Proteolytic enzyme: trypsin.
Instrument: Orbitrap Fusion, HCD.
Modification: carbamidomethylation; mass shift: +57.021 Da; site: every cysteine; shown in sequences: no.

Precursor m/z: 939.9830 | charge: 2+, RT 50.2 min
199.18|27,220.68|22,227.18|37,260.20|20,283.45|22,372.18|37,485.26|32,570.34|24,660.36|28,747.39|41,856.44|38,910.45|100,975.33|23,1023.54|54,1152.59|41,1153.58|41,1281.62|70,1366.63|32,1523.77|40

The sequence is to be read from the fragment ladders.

With a charge of 2+, the precursor at m/z 939.9830 amounts to 1877.951 Da as a neutral molecule.

y series, read from the C-terminus, starting from water plus a proton (19.018):
y2 260.20: +241.18 = a gap consistent with K + L/I
y ion 660.36: +400.16 = a gap (residues unknown)
y ion 747.39: +87.03 = S
y ion 910.45: +163.06 = Y
y ion 1023.54: +113.09 = L/I
y ion 1152.59: +129.05 = E
y ion 1281.62: +129.03 = E
MH+ minus the last y ion: 597.34 = a gap (residues unknown)

We read the b series from the N-terminus, starting from a proton (1.007):
b2 227.18: +226.17 = possibly L/I + L/I
b4 485.26: +258.08 = possibly E + E
b ion 856.44: +371.18 = a gap (residues unknown)

From b 485.26, y 1281.62 and the neutral mass: 113.09 = L/I

Together the steps give <226.17><258.08>LEELYS<400.16><241.18>, with each open stretch written as its mass. L = Leu or Ile.

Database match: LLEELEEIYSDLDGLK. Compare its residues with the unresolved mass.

226.17: LL, 226.168 by calculation
258.08: EE, 258.085 by calculation
400.16: DLDG, 400.159 by calculation
241.18: LK, 241.179 by calculation
Its calculated mass is 1877.951 Da, and the precursor gives 1877.951.

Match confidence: confident
Fragment matches: 910.45 [y8+], 1281.62 [y11+], 1023.54 [y9+], 747.39 [y7+], 1153.58 [y10+ M+1], 1152.59 [y10+], 1523.77 [y13+], 856.44 [b7+], 372.18 [int. LEE], 227.18 [b2+], 485.26 [b4+], 660.36 [y6+], 199.18 [a2+], 260.20 [y2+]